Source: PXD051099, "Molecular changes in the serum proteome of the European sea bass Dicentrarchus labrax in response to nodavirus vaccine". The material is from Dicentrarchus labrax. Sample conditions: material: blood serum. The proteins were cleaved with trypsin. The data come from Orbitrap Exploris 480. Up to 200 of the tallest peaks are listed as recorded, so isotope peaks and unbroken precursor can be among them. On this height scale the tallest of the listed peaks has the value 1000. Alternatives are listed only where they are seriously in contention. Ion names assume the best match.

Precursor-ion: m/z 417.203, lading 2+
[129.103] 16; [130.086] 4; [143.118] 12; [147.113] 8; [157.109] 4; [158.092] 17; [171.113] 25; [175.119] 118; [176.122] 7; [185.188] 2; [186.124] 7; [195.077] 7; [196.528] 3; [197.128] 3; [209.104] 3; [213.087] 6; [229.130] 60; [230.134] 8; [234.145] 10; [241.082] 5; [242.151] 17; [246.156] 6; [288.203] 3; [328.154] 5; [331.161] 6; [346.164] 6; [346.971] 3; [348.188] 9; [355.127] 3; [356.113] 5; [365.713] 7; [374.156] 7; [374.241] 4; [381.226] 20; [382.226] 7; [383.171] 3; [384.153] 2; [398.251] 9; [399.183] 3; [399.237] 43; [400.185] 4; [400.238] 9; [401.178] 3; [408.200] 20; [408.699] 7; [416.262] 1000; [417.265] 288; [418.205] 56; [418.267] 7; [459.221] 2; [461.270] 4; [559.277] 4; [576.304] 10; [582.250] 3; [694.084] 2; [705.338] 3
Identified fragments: 408.200 -> p-H2O^2 | 129.103 -> y(1)-H2O | 576.304 -> y(5) | 234.145 -> y(2) | 348.188 -> y(3) | 147.113 -> y(1) | 408.699 -> p-H2O^2+i | 331.161 -> y(3)-NH3 | 241.082 -> b(2)-NH3 | 356.113 -> b(3)-NH3 | 461.270 -> y(4) | 559.277 -> y(5)-NH3 | 130.086 -> y(1)-NH3 | 705.338 -> y(6) | 355.127 -> b(3)-H2O | 582.250 -> b(5)-H2O
Possible peptides:
1) QEDLNSK (near certain, 99%)
PTMs: none
Formula: C33H56N10O15
Calculated mass: 832.3927 Da
Backbone bonds with an ion: 6 of 6
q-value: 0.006
Protein match: B30.2/SPRY domain-containing protein (si:ch211-14a17.10, A0A8P4GA14)
Taxon: Dicentrarchus labrax
Observed mass: 832.391 Da